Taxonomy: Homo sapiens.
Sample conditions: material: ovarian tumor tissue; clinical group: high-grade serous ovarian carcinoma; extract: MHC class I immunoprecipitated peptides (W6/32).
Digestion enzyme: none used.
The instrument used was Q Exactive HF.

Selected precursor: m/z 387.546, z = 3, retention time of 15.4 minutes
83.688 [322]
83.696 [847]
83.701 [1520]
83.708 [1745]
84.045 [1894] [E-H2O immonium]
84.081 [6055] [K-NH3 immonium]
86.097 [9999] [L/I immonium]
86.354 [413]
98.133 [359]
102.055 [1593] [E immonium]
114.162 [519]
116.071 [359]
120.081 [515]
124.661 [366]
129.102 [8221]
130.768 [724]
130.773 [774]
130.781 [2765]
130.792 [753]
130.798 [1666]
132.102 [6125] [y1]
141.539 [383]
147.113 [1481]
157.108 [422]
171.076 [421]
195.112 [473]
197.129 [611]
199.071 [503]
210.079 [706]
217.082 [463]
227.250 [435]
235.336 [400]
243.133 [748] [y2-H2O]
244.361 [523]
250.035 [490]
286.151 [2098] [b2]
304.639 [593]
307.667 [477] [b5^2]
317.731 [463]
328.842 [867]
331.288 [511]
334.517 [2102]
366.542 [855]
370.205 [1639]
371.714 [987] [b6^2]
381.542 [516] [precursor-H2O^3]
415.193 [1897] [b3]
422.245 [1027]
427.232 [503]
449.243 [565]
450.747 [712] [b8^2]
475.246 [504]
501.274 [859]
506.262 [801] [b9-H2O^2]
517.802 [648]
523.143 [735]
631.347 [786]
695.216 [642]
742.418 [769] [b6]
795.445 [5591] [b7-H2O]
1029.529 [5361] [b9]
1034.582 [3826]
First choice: REEKAKASEL (very strong)
Mods: none | Share of listed intensity explained: 50% | Bond coverage: 6 of 9 | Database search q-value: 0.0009 | Order not shown by the fragments: R1-E2, K4-A5, A7-S8